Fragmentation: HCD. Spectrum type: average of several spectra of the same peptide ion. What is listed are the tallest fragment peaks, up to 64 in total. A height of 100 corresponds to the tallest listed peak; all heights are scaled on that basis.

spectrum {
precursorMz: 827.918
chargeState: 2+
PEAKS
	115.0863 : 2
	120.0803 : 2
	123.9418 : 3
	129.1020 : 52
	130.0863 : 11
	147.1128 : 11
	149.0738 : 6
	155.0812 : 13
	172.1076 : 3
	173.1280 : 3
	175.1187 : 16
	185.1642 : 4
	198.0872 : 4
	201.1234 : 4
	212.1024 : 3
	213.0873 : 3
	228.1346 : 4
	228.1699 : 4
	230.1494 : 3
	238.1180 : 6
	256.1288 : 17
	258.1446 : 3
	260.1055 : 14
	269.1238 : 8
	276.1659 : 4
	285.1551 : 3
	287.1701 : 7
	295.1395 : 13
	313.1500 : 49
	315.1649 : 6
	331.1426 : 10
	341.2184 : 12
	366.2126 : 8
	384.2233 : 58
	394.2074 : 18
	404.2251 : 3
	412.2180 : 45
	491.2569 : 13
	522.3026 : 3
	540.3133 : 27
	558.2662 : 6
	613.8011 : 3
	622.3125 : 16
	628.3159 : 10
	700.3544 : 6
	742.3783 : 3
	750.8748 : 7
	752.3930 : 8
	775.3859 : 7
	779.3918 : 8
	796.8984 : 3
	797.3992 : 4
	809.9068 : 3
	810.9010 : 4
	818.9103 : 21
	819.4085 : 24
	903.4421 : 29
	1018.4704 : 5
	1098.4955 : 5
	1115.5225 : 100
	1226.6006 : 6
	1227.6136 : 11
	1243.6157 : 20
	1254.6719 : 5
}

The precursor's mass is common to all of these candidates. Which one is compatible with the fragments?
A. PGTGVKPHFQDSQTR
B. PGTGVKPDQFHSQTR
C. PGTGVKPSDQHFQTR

It's B: PGTGVKPDQFHSQTR. Count the b and y ions that match: 17 for A, 21 for B and 16 for C.

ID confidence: 99%
Annotation:
120.08  imm F
155.08  b2
175.12  y1
213.09  PD internal
228.13  a3
228.17  VK internal
238.12  b3-H2O
256.13  b3
258.14  TGV internal
276.17  y2
285.16  a4
295.14  b4-H2O
313.15  b4
315.16  GTGV internal
384.22  a5
394.21  b5-H2O
404.23  y3
412.22  b5
491.26  y4
522.30  b6-H2O
540.31  b6
558.27  y9(2+)
613.80  y10-NH3(2+)
622.31  y10(2+)
628.32  y5
700.35  y12(2+)
750.87  y13(2+)
752.39  b8
775.39  y6
779.39  y14(2+)
818.91  precursor-H2O(2+)
819.41  precursor-NH3(2+)
903.44  y7
1018.47  y8
1098.50  y9-NH3
1115.52  y9
1226.60  y10-NH3
1243.62  y10